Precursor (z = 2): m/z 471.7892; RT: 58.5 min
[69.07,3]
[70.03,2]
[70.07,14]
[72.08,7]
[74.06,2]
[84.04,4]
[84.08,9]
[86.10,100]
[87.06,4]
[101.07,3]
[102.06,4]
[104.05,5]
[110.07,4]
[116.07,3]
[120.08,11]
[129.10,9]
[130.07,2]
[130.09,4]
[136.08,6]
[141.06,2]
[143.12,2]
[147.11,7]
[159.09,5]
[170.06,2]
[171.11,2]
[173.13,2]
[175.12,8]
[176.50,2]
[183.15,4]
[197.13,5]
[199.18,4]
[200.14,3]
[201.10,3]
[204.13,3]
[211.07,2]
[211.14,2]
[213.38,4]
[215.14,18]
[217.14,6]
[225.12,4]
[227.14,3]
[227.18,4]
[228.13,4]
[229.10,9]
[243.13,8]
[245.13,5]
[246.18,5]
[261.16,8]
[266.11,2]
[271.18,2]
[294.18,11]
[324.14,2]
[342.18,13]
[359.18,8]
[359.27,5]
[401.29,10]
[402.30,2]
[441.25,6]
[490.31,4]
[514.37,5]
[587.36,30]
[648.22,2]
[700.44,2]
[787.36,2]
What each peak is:
147.11: y1
246.18: y2
359.27: y3
490.31: y4
587.36: y5
294.18: y5²⁺
700.44: y6
243.13: b2
129.10: y1-H2O
130.09: y1-NH3
225.12: b2-H2O
102.06: a1
215.14: a2
183.15: int IP-CO
199.18: int LI-CO
201.10: int PM-CO
211.14: int IP
217.14: int ML-CO
227.18: int LI
229.10: int PM
245.13: int ML
342.18: int IPM
441.25: int PMLV
70.07: immonium P
72.08: immonium V
84.04: immonium E-H2O
84.08: immonium K-NH3
86.10: immonium L/I
104.05: immonium M
Candidates, best first:
1) ELIPMLVK (99%)
Formula: C44H79N9O11S
Monoisotopic mass: 941.5620 Da
Backbone bonds with an ion: 6 of 7
Observed mass: 941.564 Da
Order not shown by the fragments: E1-L2

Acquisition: The sample originates from Maribacter sp. MAR_2009_72. Cells pelleted, bead-beating lysis, short SDS-PAGE run, in-gel trypsin digestion, C18 desalting; EASY-nLC 1200 with self-packed C18 column, 85 min gradient, Q Exactive HF data-dependent top 15 acquisition, label-free quantification. Experimental condition: strain: MAR_2009_72 (DSM 29384); material: cells; medium: HaHa_100V with 0.3 g/L casamino acids; treatment: galactose; dose: 2 g/L; time: harvest at OD600 0.25. The peptides result from digestion with trypsin. Setup: Q Exactive HF, HCD.